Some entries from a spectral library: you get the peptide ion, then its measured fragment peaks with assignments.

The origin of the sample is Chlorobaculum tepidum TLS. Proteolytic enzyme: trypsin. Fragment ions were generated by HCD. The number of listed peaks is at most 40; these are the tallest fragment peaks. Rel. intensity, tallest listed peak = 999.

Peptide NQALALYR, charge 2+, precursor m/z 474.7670
{184.071, 25}, {185.128, 44} (internal AL), {186.124, 60}, {198.087, 21}, {199.107, 21}, {209.056, 65}, {226.082, 162} (b2-NH3), {229.118, 30}
{229.129, 51}, {238.082, 54}, {243.109, 165} (b2), {246.156, 999}, {251.114, 28}, {252.098, 19}, {256.166, 30} (internal ALA), {263.067, 23}
{279.109, 34}, {280.093, 71}, {297.119, 64} (b3-NH3), {306.145, 27}, {314.146, 87} (b3), {321.156, 98} (y2-NH3), {323.171, 28}, {338.182, 64} (y2)
{344.157, 24}, {375.235, 19}, {408.738, 29}, {434.239, 29} (y3-NH3), {449.229, 19}, {451.266, 132} (y3), {457.245, 38}, {505.277, 21} (y4-NH3)
{512.748, 21}, {522.303, 326} (y4), {548.268, 45}, {635.387, 379} (y5), {706.424, 524} (y6), {817.459, 28} (y7-NH3), {834.480, 23} (y7), {844.466, 77}
Estimated probability: 0.99

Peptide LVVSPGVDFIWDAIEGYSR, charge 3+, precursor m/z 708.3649
{185.164, 509} (a2), {187.107, 102} (internal VS), {213.159, 481} (b2), {227.102, 64}, {245.124, 97} (y2-NH3), {254.149, 141} (internal PGV), {262.150, 135} (y2), {268.165, 103}
{285.086, 173}, {302.114, 180} (internal WD), {312.228, 128} (b3), {323.171, 67}, {341.181, 66} (internal VSPG), {369.177, 422} (internal PGVD), {373.150, 118} (internal WDA), {376.187, 66} (internal DFI)
{399.260, 67} (b4), {425.214, 110} (y3), {456.208, 154}, {482.235, 847} (y4), {516.245, 175} (internal PGVDF), {524.198, 119}, {593.268, 69} (y5-H2O), {601.333, 86}
{611.278, 999} (y5), {629.328, 142} (internal PGVDFI), {716.360, 89}, {724.362, 535} (y6), {767.429, 153} (b8), {795.399, 764} (y7), {815.425, 88}, {910.425, 944} (y8)
{914.497, 208} (b9), {930.436, 147}, {1027.582, 131} (b10), {1078.493, 74} (y9-H2O), {1096.505, 989} (y9), {1209.589, 117} (y10), {1356.655, 91} (y11), {1471.685, 108} (y12)
Estimated probability: 0.99

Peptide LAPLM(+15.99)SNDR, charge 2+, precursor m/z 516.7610
{183.149, 437} (internal PL-CO), {185.128, 88} (b2), {185.165, 40}, {193.097, 61}, {207.112, 72}, {211.144, 213} (internal PL), {235.119, 63}, {298.103, 76}
{358.180, 91} (internal PLM(+15.99)), {369.140, 69}, {376.174, 115} (y6 2+), {392.701, 322} (y7-CH4SO 2+), {415.695, 57} (y7-H2O 2+), {417.186, 43}, {424.700, 999} (y7 2+), {434.214, 82}
{460.216, 66} (y8 2+), {484.260, 51}, {484.763, 67} (precursor-CH4SO 2+), {491.221, 319} (y4), {492.255, 39}, {507.263, 57}, {507.763, 64}, {535.792, 43}
{547.299, 134}, {556.252, 41}, {574.258, 389} (y5-CH4SO), {638.256, 544} (y5), {638.312, 41}, {646.366, 74}, {661.347, 51}, {687.342, 224} (y6-CH4SO)
{751.340, 347} (y6), {784.394, 403} (y7-CH4SO), {832.434, 117}, {834.376, 88}, {848.392, 298} (y7), {935.435, 55}, {1001.679, 41}, {1001.814, 51}
Estimated probability: 0.99

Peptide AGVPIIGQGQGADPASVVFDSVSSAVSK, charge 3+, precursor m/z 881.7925
{183.149, 303} (internal PI-CO), {187.107, 269} (internal SV), {211.144, 457} (internal PI), {217.097, 182}, {219.149, 181}, {227.102, 209}, {228.134, 183} (b3), {234.145, 408} (y2)
{235.107, 211}, {238.118, 483} (internal PAS-H2O), {244.165, 425}, {256.129, 477} (internal PAS), {274.140, 186} (internal SVS), {286.119, 281}, {304.129, 400}, {324.228, 178} (internal PII)
{333.214, 165} (y3), {341.145, 277} (internal GADP), {403.198, 327}, {438.271, 386} (b5), {491.283, 212} (y5), {551.355, 360} (b6), {578.314, 506} (y6), {692.276, 201}
{708.299, 254}, {709.304, 264}, {764.414, 372} (y8), {822.382, 210}, {879.441, 486} (y9), {921.520, 172} (b10), {937.473, 671}, {1026.509, 999} (y10)
{1049.580, 173} (b12), {1064.540, 408}, {1065.545, 536}, {1125.577, 517} (y11), {1164.600, 423} (b13), {1224.647, 184} (y12), {1228.605, 297}, {1401.710, 182} (b16-H2O)
Estimated probability: 0.99

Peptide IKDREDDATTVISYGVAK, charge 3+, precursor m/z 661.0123
{187.071, 284} (internal DA), {201.123, 190} (y2-NH3), {202.082, 142}, {212.103, 131}, {218.150, 322} (y2), {230.077, 166}, {244.165, 384}, {288.203, 208}
{308.124, 177} (internal SYG), {317.218, 99} (y3), {374.240, 209} (y4), {379.197, 105} (b6 2+), {436.708, 107} (b7 2+), {513.746, 104} (b9-H2O 2+), {537.305, 212} (y5), {545.284, 219}
{546.265, 445}, {555.264, 144}, {564.269, 303} (b10-H2O 2+), {590.803, 127}, {597.408, 139}, {624.335, 659} (y6), {657.391, 116}, {680.312, 144}
{703.350, 111}, {721.389, 128}, {737.419, 999} (y7), {743.366, 129}, {757.387, 103} (b6), {830.363, 169}, {836.489, 304} (y8), {872.409, 359} (b7)
{937.536, 279} (y9), {943.445, 266} (b8), {949.505, 105}, {994.469, 312}, {1026.484, 156} (b9-H2O), {1091.522, 269}, {1127.532, 195} (b10-H2O), {1145.542, 134} (b10)
Estimated probability: 0.99